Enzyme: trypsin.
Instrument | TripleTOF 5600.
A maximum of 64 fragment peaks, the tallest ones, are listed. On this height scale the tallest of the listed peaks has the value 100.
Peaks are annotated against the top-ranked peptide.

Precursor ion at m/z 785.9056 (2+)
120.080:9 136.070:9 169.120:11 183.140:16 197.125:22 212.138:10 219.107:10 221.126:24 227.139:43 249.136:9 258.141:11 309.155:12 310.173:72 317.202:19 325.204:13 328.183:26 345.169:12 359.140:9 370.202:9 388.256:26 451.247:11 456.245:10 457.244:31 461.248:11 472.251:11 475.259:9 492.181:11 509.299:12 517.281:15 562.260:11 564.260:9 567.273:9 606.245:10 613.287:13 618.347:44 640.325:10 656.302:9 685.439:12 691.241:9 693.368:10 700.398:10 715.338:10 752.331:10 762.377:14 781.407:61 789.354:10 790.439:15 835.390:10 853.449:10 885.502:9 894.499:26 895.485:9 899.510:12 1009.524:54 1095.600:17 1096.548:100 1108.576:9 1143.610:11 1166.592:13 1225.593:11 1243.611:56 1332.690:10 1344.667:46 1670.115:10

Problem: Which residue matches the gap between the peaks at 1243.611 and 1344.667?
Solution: A difference of 101.056 is observed; it matches threonine (T), residue mass 101.048.

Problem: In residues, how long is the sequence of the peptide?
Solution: The peptide has 14 residues.

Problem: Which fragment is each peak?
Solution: 1096.548 -> y10, 310.173 -> b3-H2O, 781.407 -> y7, 1243.611 -> y11, 1009.524 -> y9, 1344.667 -> y12, 618.347 -> y6, 227.139 -> b2, 457.244 -> b4-H2O, 388.256 -> y4, 328.183 -> b3, 894.499 -> y8, 1225.593 -> y11-H2O, 475.259 -> b4, 120.080 -> imm F

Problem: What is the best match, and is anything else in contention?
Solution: [Acetyl]-AITFSDLYTEAGLK (confidence 0.99)

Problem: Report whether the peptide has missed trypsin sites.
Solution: Missed sites: 0.

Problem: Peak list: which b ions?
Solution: b2, b3 and b4.

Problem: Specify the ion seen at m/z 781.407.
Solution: The identity of the m/z 781.407 peak is y7: the last 7 residues (YTEAGLK), charge 1+.